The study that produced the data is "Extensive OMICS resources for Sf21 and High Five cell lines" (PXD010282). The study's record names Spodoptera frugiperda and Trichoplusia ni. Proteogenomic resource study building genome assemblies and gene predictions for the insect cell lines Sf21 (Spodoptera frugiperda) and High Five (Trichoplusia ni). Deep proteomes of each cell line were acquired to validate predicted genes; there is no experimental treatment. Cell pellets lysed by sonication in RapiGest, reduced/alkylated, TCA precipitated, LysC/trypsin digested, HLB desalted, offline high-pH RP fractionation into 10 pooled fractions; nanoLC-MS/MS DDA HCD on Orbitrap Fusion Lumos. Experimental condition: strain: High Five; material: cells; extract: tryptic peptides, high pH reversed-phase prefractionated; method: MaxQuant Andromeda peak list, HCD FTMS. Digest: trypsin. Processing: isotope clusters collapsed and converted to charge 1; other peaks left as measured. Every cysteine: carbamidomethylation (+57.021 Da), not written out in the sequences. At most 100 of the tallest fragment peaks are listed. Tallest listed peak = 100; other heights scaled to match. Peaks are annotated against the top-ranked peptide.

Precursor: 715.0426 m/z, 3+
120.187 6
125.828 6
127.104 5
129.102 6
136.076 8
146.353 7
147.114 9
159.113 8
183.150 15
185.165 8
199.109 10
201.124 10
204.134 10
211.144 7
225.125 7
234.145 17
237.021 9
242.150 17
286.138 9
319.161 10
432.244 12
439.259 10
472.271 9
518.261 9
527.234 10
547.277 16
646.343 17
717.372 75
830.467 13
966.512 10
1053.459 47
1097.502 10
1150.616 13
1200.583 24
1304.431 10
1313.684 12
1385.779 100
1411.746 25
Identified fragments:
ion	m/z
y1 +K	147.114
y2 +G	204.134
y3 +D	319.161
y4 +L	432.244
y5 +D	547.277
y6 +V	646.343
y7 +A	717.372
y8 +I	830.467
y9²⁺ +L	472.271
b2 +LQ	242.150
b11	1200.583
b12 +L	1313.684
y1-H2O	129.102
b2-NH3	225.125
AVD internal	286.138
Proposed peptide: LQESLDKAEADLIAVDLDGK
Reliability: 0.99
Modified residues: none
Chemical formula: C92H155N23O35
Mass error: +0.2 ppm
Explained intensity: 41%
Bond coverage: 10 of 19
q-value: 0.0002
Taxon: Trichoplusia ni
Neutral mass: 2142.106 Da
Order taken from the database: L1-Q2, E3-D11